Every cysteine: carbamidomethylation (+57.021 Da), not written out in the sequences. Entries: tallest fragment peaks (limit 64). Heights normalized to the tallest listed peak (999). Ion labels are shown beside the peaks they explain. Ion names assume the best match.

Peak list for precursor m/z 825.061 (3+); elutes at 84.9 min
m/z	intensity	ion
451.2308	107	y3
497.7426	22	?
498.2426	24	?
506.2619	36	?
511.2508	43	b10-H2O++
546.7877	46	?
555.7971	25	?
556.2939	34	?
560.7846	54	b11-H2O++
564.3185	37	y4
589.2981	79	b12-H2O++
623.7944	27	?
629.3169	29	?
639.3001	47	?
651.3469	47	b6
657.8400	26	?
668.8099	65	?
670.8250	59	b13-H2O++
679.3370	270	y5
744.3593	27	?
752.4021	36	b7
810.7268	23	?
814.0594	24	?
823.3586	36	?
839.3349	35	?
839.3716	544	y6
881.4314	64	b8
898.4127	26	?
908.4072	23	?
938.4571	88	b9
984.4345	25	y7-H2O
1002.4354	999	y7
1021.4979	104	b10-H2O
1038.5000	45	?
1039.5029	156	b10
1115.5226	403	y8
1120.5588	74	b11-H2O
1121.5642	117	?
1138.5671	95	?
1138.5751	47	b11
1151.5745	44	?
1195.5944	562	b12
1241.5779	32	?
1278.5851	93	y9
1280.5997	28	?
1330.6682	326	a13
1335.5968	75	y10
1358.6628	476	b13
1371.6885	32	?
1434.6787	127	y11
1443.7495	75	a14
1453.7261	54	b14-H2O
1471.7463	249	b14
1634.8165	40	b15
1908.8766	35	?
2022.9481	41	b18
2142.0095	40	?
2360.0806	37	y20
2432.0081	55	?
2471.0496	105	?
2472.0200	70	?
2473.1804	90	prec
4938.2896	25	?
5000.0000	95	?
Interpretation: LSVDHVTEGTVGYIYCDLFER (very high)
Modifications: only the fixed ones; Chemical formula: C110H165N27O36S; Bond coverage: 14 of 20; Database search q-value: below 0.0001; Residues the ladder does not order: S2-V6, F19-R21

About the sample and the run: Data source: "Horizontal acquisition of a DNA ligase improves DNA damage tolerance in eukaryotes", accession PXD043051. Source species: Adineta vaga. The sample: material: whole animal soluble protein extract. Digestion enzyme: trypsin. What were the spectra measured on? timsTOF Pro.